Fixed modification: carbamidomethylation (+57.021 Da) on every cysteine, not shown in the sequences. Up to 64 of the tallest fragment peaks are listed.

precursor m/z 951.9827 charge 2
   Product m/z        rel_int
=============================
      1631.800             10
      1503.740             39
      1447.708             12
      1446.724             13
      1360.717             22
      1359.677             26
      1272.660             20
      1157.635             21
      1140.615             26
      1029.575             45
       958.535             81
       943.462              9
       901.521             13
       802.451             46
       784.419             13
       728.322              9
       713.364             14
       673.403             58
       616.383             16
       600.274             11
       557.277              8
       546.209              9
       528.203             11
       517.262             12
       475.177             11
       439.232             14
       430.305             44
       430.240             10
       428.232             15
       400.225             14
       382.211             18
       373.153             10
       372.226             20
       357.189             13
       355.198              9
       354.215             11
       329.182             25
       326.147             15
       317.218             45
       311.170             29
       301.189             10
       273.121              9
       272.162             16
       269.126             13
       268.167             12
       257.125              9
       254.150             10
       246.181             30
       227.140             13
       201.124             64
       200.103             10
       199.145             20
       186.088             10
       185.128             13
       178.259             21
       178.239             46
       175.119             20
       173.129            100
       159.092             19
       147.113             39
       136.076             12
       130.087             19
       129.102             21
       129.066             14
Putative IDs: {"SLAGAGSSDQAGVEGWLAVK": 0.99}
Calculated monoisotopic mass: 1901.9483 Da | Explained intensity: 76% | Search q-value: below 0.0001
Identified fragments: 147.113 is y(1), 246.181 is y(2), 317.218 is y(3), 430.305 is y(4), 616.383 is y(5), 673.403 is y(6), 802.451 is y(7), 901.521 is y(8), 958.535 is y(9), 1029.575 is y(10), 1157.635 is y(11), 1272.660 is y(12), 1359.677 is y(13), 1446.724 is y(14), 1503.740 is y(15), 1631.800 is y(17), 201.124 is b(2), 272.162 is b(3), 329.182 is b(4), 400.225 is b(5), 129.102 is y(1)-H2O, 130.087 is y(1)-NH3, 1140.615 is y(11)-NH3, 254.150 is b(3)-H2O, 311.170 is b(4)-H2O, 382.211 is b(5)-H2O, 439.232 is b(6)-H2O, 728.322 is b(9)-H2O, 173.129 is a(2), 301.189 is a(4), 372.226 is a(5), 943.462 is precursor-NH3++, 129.066 is internal-AG, 185.128 is internal-LA, 186.088 is internal-GAG, 200.103 is internal-QA, 257.125 is internal-QAG, 273.121 is internal-GAGS, 373.153 is internal-EGW, 428.232 is internal-GWLA, 159.092 is Imm-W

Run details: Taxon: Moorella thermoacetica ATCC 39073. Protease: trypsin. Acquisition details: instrument Orbitrap Fusion Lumos, fragmentation HCD.